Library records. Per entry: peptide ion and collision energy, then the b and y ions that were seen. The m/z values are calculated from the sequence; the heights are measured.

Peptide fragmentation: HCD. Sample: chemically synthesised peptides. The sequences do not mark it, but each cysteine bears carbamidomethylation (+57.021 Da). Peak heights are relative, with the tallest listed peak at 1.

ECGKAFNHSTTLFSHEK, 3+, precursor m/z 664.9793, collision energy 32
147.11: 0.28 "y1"
207.11: 0.02 "y3++"
276.16: 0.31 "y2"
290.08: 0.26 "b2"
347.10: 0.03 "b3"
413.21: 0.36 "y3"
431.23: 0.02 "y7++"
472.71: 0.16 "b8++"
475.20: 0.03 "b4"
500.25: 0.38 "y4"
516.22: 0.14 "b9++"
525.27: 0.03 "y9++"
546.23: 0.06 "b5"
593.80: 0.19 "y10++"
617.27: 0.04 "b11++"
647.31: 1.00 "y5"
650.82: 0.12 "y11++"
693.30: 0.03 "b6"
724.35: 0.12 "y12++"
747.35: 0.03 "b13++"
759.87: 0.27 "y13++"
760.40: 0.44 "y6"
790.86: 0.06 "b14++"
807.35: 0.12 "b7"
823.92: 0.06 "y14++"
852.43: 0.40 "y15++"
859.39: 0.03 "b15++"
861.45: 0.40 "y7"
932.44: 0.08 "y16++"
962.49: 0.59 "y8"
1049.53: 0.56 "y9"
1186.59: 0.05 "y10"

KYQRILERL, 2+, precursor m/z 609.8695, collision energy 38
132.10: 0.11 "y1"
288.20: 0.55 "y2"
292.17: 0.19 "b2"
417.25: 0.29 "y3"
530.33: 0.64 "y4"
544.32: 0.29 "b8++"
545.82: 0.22 "y8++"
576.33: 0.25 "b4"
643.41: 0.44 "y5"
802.49: 0.15 "b6"
931.54: 1.00 "b7"

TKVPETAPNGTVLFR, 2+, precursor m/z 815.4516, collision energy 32
175.12: 0.25 "y1"
230.15: 0.28 "b2"
329.22: 0.35 "b3"
651.35: 0.17 "y12++"
700.88: 0.04 "y13++"
903.50: 0.47 "y8"
974.54: 0.12 "y9"
1075.59: 0.21 "y10"
1204.63: 0.10 "y11"
1301.68: 1.00 "y12"
1400.75: 0.09 "y13"

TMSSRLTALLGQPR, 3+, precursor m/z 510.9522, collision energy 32
175.12: 0.06 "y1"
233.10: 0.05 "b2"
272.17: 0.07 "y2"
285.67: 0.01 "y5++"
400.23: 0.03 "y3"
457.25: 0.39 "y4"
570.34: 0.25 "y5"
606.36: 0.04 "y11++"
649.88: 1.00 "y12++"
676.34: 0.01 "b6"
683.42: 0.06 "y6"
715.40: 0.13 "y13++"
754.46: 0.03 "y7"
777.39: 0.02 "b7"
848.43: 0.16 "b8"
855.50: 0.01 "y8"
961.51: 0.14 "b9"

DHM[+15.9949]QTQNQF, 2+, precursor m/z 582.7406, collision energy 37
166.09: 0.70 "y1"
253.09: 1.00 "b2"
315.12: 0.18 "b5++"
400.13: 0.68 "b3"
528.19: 0.76 "b4"
629.23: 0.45 "b5"
757.29: 0.25 "b6"
871.34: 0.17 "b7"

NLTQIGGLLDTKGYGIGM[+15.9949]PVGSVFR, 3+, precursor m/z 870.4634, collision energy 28
175.12: 0.05 "y1"
228.13: 0.51 "b2"
322.19: 0.03 "y2"
329.18: 0.17 "b3"
381.22: 0.06 "y7++"
454.74: 0.02 "y8++"
457.24: 0.24 "b4"
508.29: 0.03 "y4"
565.31: 0.12 "y5"
570.32: 0.20 "b5"
627.35: 0.04 "b6"
678.34: 0.05 "y13++"
684.37: 0.02 "b7"
742.39: 0.06 "y14++"
761.43: 0.43 "y7"
792.91: 0.18 "y15++"
797.45: 0.06 "b8"
850.43: 0.10 "y16++"
906.97: 0.16 "y17++"
908.47: 0.06 "y8"
924.98: 0.03 "b18++"
963.51: 0.08 "y18++"
965.49: 0.22 "y9"
992.02: 0.23 "y19++"
1020.53: 1.00 "y20++"
1077.07: 0.41 "y21++"
1078.57: 0.09 "y10"
1135.59: 0.10 "y11"
1141.10: 0.18 "y22++"
1191.63: 0.28 "y23++"
1355.68: 0.11 "y13"

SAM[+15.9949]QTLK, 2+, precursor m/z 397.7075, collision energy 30
147.11: 0.52 "y1"
159.08: 0.52 "b2"
260.20: 0.18 "y2"
306.11: 0.05 "b3"
318.67: 0.12 "y5++"
354.19: 0.20 "y6++"
361.24: 0.23 "y3"
434.17: 0.01 "b4"
489.30: 0.31 "y4"
535.22: 0.05 "b5"
636.34: 1.00 "y5"
707.38: 0.19 "y6"

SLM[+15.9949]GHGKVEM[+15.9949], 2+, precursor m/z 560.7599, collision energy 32
166.05: 1.00 "y1"
201.12: 0.33 "b2"
295.10: 0.15 "y2"
358.67: 0.22 "y6++"
387.18: 0.13 "y7++"
460.70: 0.61 "y8++"
478.24: 0.31 "b9++"
517.24: 0.24 "y9++"
522.26: 0.10 "y4"
542.24: 0.11 "b5"
579.28: 0.39 "y5"
716.34: 0.18 "y6"
727.36: 0.14 "b7"
773.36: 0.57 "y7"
826.42: 0.12 "b8"
920.40: 0.27 "y8"
955.47: 0.19 "b9"

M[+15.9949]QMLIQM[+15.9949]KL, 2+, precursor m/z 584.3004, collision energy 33
132.10: 0.15 "y1"
260.20: 0.40 "y2"
276.10: 0.98 "b2"
407.14: 1.00 "b3"
407.23: 0.39 "y3"
520.23: 0.26 "b4"
535.29: 0.44 "y4"
633.31: 0.20 "b5"
648.37: 0.49 "y5"
761.46: 0.42 "y6"
892.50: 0.52 "y7"

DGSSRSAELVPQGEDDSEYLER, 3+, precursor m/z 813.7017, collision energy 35
173.06: 0.03 "b2"
175.12: 1.00 "y1"
304.16: 0.11 "y2"
395.67: 0.05 "b8++"
417.25: 0.12 "y3"
452.21: 0.07 "b9++"
503.22: 0.07 "b5"
580.31: 0.20 "y4"
614.30: 0.48 "b12++"
661.29: 0.04 "b7"
709.35: 0.08 "y5"
719.31: 0.65 "y12++"
790.33: 0.82 "b8"
796.38: 0.43 "y6"
903.42: 0.92 "b9"
911.41: 0.23 "y7"
1002.49: 0.89 "b10"
1026.44: 0.16 "y8"
1155.48: 0.06 "y9"
1212.50: 0.48 "y10"
1227.60: 0.94 "b12"
1340.56: 0.07 "y11"
1437.61: 0.21 "y12"

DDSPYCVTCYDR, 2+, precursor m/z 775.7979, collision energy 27
175.12: 0.09 "y1"
231.06: 0.17 "b2"
290.15: 0.05 "y2"
318.09: 0.06 "b3"
415.15: 0.03 "b4"
453.21: 0.05 "y3"
487.20: 0.03 "y7++"
578.21: 0.04 "b5"
613.24: 0.18 "y4"
617.26: 1.00 "y9++"
660.77: 0.30 "y10++"
714.29: 0.54 "y5"
738.24: 0.03 "b6"
813.36: 0.29 "y6"
837.31: 0.04 "b7"
973.39: 0.49 "y7"
1136.45: 0.20 "y8"
1233.50: 0.25 "y9"

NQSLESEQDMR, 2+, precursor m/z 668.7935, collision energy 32
175.12: 0.20 "y1"
243.11: 0.48 "b2"
306.16: 0.39 "y2"
330.14: 0.14 "b3"
549.24: 0.15 "y4"
678.29: 0.09 "y5"
765.32: 0.62 "y6"
894.36: 0.66 "y7"
1007.45: 0.35 "y8"
1094.48: 1.00 "y9"

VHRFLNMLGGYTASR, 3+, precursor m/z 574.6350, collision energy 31
175.12: 0.05 "y1"
217.62: 0.01 "y4++"
237.13: 0.04 "b2"
262.15: 0.02 "y2"
270.66: 0.01 "b4++"
299.15: 0.02 "y5++"
327.20: 0.02 "b5++"
333.19: 0.06 "y3"
384.22: 0.42 "b6++"
393.24: 0.02 "b3"
434.24: 0.14 "y4"
449.74: 0.44 "b7++"
506.28: 0.10 "b8++"
534.79: 0.05 "b9++"
540.30: 0.01 "b4"
563.30: 0.04 "b10++"
597.30: 0.06 "y5"
653.39: 0.03 "b5"
654.32: 0.16 "y6"
711.34: 1.00 "y7"
743.39: 0.09 "y13++"
767.43: 0.19 "b6"
811.91: 0.03 "y14++"
824.43: 0.17 "y8"
898.47: 0.18 "b7"
955.47: 0.02 "y9"
1011.56: 0.02 "b8"
1068.58: 0.01 "b9"
1069.51: 0.02 "y10"
1125.60: 0.01 "b10"